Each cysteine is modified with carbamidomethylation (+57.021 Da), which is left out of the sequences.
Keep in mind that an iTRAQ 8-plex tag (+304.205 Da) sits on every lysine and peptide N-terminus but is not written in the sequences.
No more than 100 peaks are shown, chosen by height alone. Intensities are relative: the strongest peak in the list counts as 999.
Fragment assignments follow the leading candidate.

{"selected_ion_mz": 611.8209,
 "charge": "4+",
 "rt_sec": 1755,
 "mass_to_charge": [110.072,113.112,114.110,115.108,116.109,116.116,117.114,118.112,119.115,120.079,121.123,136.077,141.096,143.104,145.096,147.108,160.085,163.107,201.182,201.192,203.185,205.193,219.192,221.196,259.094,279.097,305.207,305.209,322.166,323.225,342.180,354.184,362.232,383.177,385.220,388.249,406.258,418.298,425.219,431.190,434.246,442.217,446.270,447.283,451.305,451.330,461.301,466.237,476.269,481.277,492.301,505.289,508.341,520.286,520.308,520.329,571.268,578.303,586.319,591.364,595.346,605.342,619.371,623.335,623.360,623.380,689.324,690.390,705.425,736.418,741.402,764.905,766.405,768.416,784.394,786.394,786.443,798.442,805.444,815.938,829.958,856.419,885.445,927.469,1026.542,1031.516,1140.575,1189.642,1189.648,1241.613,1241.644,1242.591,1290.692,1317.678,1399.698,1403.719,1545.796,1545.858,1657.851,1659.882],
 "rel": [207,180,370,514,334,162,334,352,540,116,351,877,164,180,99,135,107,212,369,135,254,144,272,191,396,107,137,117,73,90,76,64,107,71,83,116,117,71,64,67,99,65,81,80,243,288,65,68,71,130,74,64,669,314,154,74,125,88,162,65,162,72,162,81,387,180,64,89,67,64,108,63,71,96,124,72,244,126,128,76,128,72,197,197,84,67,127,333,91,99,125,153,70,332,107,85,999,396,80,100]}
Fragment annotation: 451.330 y1, 508.341 y2, 623.360 y3, 786.443 y4, 406.258 b1, 520.308 b2, 619.371 b3, 690.390 b4, 805.444 b5, 481.277 b6++, 1189.648 b8, 595.346 b8++, 1317.678 b9, 1545.796 b11, 829.958 b12++, 605.342 y3-H2O, 768.416 y4-H2O, 385.220 y4-NH3++, 586.319 b8-H2O++, 764.905 b11-NH3++, 492.301 a2, 591.364 a3, 136.077 imm. Y, 305.209 tag ion, 113.112 reporter ion, 114.110 reporter ion, 115.108 reporter ion, 116.109 reporter ion, 116.116 reporter ion, 117.114 reporter ion, 118.112 reporter ion, 119.115 reporter ion, 121.123 reporter ion
Leading candidate: TNVADRLDQLDIYDGK (prob. 0.99)
Formula: C92[13C]14H174N28[15N]2O35
Monoisotopic mass: 2443.3168 Da
Precursor mass error: -25.5 ppm
Explained intensity: 50%
Cleavages seen: 13 of 15

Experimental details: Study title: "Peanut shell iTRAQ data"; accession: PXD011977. Sample source (organism): Arachis hypogaea. Sample details: run type: fraction series; material: shell; extract: high-pH reversed-phase peptide fraction; itraq channels: mixed treatment conditions. For digestion, trypsin was used. Acquisition instrument: TripleTOF 5600.